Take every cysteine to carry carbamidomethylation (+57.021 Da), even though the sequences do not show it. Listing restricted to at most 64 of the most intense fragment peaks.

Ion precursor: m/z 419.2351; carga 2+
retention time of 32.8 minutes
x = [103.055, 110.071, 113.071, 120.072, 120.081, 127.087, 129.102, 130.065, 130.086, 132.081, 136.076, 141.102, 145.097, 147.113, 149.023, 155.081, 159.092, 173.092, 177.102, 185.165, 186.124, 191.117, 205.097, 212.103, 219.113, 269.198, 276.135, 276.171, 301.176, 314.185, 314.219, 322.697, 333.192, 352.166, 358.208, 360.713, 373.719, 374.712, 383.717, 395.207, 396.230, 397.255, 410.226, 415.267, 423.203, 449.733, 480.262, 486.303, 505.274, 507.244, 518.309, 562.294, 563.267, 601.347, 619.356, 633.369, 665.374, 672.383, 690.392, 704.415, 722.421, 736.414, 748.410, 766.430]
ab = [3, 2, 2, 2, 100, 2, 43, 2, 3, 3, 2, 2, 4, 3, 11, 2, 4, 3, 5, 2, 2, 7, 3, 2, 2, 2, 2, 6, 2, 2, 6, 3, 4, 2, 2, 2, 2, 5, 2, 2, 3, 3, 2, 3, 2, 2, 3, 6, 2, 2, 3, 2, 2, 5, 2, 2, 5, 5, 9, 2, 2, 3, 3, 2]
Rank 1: KFGFGGPK [very low]; or FKGFGGPK [very low]
Measured neutral mass: 836.456 Da
Explained peaks, assuming the first: 120.08 = F immonium; 129.10 = y1-H2O; 130.09 = y1-NH3; 147.11 = y1; 212.10 = internal-GGP; 276.17 = b2; 333.19 = b3; 352.17 = internal-FGF; 358.21 = y4; 410.23 = parent-H2O 2+; 480.26 = b4; 505.27 = y5; 562.29 = y6

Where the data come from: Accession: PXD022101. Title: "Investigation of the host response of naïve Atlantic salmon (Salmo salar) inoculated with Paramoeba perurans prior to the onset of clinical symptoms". The sample analysed here came from Salmo salar. Recorded for this sample: material: blood serum. Protease for the digest: trypsin. For these measurements the instrument was Q Exactive and fragmentation was done by HCD.